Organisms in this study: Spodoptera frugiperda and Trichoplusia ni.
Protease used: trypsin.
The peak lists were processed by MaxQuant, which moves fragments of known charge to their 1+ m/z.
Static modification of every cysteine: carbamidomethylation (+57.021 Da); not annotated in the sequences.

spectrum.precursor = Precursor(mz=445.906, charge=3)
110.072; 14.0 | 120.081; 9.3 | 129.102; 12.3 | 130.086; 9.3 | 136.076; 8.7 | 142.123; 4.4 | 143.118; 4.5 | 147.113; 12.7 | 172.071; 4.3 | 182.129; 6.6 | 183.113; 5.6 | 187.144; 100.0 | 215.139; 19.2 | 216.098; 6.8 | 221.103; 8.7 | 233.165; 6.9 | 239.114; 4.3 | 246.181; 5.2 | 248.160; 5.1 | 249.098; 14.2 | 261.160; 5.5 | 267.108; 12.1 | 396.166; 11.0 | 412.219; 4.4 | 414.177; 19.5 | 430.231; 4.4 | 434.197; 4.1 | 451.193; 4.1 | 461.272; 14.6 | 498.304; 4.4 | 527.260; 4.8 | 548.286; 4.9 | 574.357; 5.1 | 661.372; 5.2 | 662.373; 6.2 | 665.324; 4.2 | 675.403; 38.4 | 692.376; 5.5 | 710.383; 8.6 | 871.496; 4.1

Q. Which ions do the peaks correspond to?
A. 147.113 [y1]; 498.304 [y4]; 710.383 [y6]; 267.108 [b2]; 414.177 [b3]; 527.260 [b4]; 129.102 [y1-H2O]; 130.086 [y1-NH3]; 692.376 [y6-H2O]; 249.098 [b2-H2O]; 396.166 [b3-H2O]; 239.114 [a2]; 451.193 [internal-PDHT]; 110.072 [Imm-H]; 120.081 [Imm-F]

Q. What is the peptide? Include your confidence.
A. EHFLVPDHTIK, very high, 99%

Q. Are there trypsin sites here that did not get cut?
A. Missed sites: 0.